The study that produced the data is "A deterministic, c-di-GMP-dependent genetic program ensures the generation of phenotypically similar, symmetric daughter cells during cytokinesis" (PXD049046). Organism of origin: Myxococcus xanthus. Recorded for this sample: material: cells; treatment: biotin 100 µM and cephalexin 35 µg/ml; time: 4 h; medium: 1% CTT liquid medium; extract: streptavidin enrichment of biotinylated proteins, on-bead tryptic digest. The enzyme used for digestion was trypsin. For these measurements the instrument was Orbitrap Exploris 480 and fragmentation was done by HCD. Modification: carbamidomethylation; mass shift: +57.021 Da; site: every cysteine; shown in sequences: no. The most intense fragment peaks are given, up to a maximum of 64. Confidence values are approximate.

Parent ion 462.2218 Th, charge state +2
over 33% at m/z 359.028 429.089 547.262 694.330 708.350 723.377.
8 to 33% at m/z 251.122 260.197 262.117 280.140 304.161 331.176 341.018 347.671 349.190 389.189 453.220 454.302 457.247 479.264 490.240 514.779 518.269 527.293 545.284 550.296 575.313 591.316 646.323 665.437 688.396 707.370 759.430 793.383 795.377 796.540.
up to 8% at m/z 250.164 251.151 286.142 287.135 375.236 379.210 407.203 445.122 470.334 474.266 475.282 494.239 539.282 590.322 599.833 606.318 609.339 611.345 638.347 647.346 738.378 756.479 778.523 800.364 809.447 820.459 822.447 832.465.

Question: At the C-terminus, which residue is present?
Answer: It is arginine (R).

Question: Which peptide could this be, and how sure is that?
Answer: GATFGWER, confident

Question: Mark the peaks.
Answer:
y2: 304.16
y3: 490.24
y4: 547.26
y5: 694.33
y5^2: 347.67
y6: 795.38
y2-NH3: 287.14
y6-H2O^2: 389.19
parent-H2O^2: 453.22

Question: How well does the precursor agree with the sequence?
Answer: The calculated m/z is 462.2221, so the error is -0.7 ppm.